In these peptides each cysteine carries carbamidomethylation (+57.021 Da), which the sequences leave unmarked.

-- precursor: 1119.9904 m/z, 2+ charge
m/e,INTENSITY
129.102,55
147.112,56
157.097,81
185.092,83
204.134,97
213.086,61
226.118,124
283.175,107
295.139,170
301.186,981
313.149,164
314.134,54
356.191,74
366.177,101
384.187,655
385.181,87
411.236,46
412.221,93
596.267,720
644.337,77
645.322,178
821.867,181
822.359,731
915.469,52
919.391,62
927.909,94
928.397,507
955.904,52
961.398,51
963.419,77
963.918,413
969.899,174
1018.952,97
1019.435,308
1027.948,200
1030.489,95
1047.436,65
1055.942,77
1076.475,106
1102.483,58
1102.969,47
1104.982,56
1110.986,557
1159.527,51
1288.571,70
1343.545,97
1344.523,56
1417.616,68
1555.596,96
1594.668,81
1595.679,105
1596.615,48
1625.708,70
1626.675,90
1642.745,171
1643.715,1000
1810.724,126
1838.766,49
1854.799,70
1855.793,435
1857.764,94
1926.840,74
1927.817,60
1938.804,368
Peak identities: 147.11: y1, 204.13: y2, 301.19: y3, 645.32: y6, 1030.49: y9, 1159.53: y10, 1288.57: y11, 1417.62: y12, 1643.72: y14, 1855.79: y16, 928.40: y16²⁺, 1926.84: y17, 963.92: y17²⁺, 1027.95: y18²⁺, 1076.48: y19²⁺, 185.09: b2, 313.15: b3, 384.19: b4, 596.27: b6, 822.36: b8, 1594.67: b14, 1810.72: b16, 1938.80: b17, 969.90: b17²⁺, 129.10: y1-H2O, 283.18: y3-H2O, 411.24: y4-H2O, 412.22: y4-NH3, 1625.71: y14-H2O, 1626.68: y14-NH3, 1838.77: y16-NH3, 919.39: y16-H2O²⁺, 1018.95: y18-H2O²⁺, 1019.44: y18-NH3²⁺, 295.14: b3-H2O, 366.18: b4-H2O, 961.40: b17-NH3²⁺, 157.10: a2, 356.19: a4, 1110.99: p-H2O²⁺, 213.09: internal PD, 226.12: internal PQ, 1595.68: b14+i
Candidates, best first:
#1 SPQAPDPEEEENRDSQ(deam)QPGK | weak
#2 SPQAPDPEEEEN(deam)RDSQQPGK | weak
These differ only in where the modification sits.
Protein: Fanconi anemia group E protein (FANCE, Q9HB96) | Taxon: Homo sapiens | Neutral mass: 2237.966 Da

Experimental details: This sample is of Homo sapiens origin. The sample was digested using trypsin. Spectra were acquired by HCD fragmentation.